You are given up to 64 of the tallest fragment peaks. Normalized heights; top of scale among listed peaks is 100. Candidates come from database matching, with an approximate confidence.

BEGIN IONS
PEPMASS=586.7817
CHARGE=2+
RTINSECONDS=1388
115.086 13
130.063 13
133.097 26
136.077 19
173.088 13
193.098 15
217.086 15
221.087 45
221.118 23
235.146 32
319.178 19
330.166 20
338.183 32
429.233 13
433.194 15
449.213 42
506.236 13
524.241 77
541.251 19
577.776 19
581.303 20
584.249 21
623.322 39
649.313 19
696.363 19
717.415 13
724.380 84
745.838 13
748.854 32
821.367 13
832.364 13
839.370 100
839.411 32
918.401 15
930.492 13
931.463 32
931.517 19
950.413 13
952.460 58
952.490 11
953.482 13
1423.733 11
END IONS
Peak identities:
338.18	y2 +YR
524.24	y4 +GE
623.32	y5 +V
724.38	y6 +T
839.37	y7 +D
952.46	y8 +L
221.09	b2 +GY
449.21	b4 +LD
649.31	b6 +TV
506.24	y4-H2O
821.37	y7-H2O
193.10	a2
577.78	p-H2O++
330.17	int(LDT)
429.23	int(LDTV)
136.08	immonium Y
Suggested sequence: GYLDTVGEYR
Estimated probability: 99%
Mods: none
Molecular formula: C52H77N13O18
Explained intensity: 56%
Cleavages seen: 6 of 9
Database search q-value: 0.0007
Precursor neutral mass: 1171.549 Da
Residues the ladder does not order: G1-Y2, G7-E8, Y9-R10

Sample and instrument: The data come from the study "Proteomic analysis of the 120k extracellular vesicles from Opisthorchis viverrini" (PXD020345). The origin of the sample is Opisthorchis viverrini. The study characterises the proteome of purified 120k extracellular vesicles secreted by adult Opisthorchis viverrini liver flukes. The vesicles were split by sequential extraction into surface peptides released by trypsin shaving, intravesicular cargo proteins and membrane proteins. Cargo and membrane proteins were each run on a gel and cut into five slices. Vesicles from adult fluke culture medium purified by ultracentrifugation and an iodixanol gradient; trypsin shaving, sonication cargo release, Triton/SDS membrane solubilisation; in-gel digestion (5 slices); Eksigent nanoLC C18, TripleTOF 6600, positive mode, information-dependent acquisition. Experimental condition: material: 120k extracellular vesicles from adult worm excretory/secretory products; medium: RPMI 1640 with 1% glucose; extract: intravesicular cargo proteins (sonication release); fraction: gel slice 2. The proteins underwent trypsin digestion. Instrument of acquisition: TripleTOF 6600.